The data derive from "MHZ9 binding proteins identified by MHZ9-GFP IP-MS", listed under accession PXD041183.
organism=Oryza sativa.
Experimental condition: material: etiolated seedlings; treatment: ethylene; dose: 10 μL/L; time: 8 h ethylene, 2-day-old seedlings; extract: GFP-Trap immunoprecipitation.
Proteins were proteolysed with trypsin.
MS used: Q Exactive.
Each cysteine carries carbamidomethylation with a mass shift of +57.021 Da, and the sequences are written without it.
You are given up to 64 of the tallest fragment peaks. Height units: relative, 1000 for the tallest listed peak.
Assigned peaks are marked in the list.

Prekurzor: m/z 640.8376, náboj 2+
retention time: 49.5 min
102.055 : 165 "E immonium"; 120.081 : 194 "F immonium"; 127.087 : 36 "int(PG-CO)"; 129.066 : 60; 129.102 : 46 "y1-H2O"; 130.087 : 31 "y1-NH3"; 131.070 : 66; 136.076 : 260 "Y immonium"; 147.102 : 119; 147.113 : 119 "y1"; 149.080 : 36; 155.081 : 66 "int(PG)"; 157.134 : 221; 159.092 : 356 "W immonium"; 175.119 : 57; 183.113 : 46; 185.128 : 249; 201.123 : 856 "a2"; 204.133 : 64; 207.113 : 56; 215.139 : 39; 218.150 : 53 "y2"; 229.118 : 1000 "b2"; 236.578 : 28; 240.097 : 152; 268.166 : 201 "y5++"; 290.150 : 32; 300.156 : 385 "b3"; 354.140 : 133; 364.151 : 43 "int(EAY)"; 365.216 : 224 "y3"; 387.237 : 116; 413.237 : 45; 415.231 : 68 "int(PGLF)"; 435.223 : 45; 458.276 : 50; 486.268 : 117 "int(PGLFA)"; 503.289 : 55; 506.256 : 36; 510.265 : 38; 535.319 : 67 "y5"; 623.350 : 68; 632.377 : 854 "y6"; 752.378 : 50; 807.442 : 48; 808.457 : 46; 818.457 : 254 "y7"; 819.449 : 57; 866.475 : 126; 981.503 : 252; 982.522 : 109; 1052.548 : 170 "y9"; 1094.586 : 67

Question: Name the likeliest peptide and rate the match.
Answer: VEAYWPGLFAK
Confidence: secure, 99%